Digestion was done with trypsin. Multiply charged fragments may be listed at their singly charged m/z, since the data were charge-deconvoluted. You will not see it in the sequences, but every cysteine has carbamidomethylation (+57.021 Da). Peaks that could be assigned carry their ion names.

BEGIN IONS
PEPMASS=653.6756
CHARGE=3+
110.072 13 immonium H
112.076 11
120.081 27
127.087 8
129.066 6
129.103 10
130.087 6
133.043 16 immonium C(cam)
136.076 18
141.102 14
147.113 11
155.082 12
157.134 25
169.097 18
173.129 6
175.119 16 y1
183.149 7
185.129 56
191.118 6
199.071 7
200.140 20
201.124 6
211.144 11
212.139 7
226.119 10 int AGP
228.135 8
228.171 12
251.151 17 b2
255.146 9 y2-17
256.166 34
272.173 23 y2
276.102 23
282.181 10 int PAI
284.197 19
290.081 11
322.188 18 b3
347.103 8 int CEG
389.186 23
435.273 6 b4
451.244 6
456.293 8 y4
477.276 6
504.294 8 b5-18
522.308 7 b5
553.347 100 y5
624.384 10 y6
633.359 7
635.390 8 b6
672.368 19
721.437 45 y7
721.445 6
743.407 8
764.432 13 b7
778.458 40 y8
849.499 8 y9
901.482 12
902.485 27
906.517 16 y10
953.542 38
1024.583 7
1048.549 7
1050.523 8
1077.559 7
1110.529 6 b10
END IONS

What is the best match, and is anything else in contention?
1. LHALSLECEGAGPAPAIPR | firm